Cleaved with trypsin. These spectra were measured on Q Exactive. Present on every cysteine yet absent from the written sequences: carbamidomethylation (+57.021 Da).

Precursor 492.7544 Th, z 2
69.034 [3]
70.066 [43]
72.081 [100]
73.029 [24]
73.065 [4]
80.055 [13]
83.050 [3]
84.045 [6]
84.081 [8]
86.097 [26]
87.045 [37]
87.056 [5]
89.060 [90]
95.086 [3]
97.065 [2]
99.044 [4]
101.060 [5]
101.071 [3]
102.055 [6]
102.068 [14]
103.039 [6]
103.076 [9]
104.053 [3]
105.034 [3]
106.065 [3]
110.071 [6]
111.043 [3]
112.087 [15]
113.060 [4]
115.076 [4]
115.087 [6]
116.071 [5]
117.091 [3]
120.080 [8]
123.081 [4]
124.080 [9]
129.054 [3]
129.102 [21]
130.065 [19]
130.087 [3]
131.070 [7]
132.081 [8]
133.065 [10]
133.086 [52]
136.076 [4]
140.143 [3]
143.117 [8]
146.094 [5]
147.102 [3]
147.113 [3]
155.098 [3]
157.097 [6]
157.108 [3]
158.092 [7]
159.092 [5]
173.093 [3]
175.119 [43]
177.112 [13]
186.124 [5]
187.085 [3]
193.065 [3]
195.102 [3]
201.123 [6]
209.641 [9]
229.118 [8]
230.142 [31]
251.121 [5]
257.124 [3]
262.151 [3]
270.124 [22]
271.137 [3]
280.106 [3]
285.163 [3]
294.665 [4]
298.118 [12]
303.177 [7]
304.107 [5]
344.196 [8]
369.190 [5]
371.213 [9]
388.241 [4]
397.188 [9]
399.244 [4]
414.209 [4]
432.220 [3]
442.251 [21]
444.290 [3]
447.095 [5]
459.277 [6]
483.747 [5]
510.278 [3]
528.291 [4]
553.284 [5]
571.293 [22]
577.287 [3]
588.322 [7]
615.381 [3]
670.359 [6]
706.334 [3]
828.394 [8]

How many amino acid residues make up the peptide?
Peptide length = 8 residues.

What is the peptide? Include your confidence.
(pyro)-QWVEAGRR, probability 0.99

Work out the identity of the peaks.
- 72.081: imm V
- 84.045: a(1)
- 101.071: imm Q
- 102.055: imm E
- 112.087: imm R-NH3
- 157.108: y(1)-H2O
- 158.092: y(1)-NH3
- 159.092: imm W
- 175.119: y(1)
- 230.142: y(4)++
- 270.124: a(2)
- 280.106: b(2)-H2O
- 294.665: y(5)++
- 298.118: b(2)
- 344.196: y(6)++
- 369.190: a(3)
- 371.213: y(3)-NH3
- 388.241: y(3)
- 397.188: b(3)
- 414.209: int(EAGR)
- 442.251: y(4)-NH3
- 459.277: y(4)
- 483.747: parent-H2O++
- 571.293: y(5)-NH3
- 588.322: y(5)
- 670.359: y(6)-NH3

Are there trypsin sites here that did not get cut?
Count: 1. Location: after R7.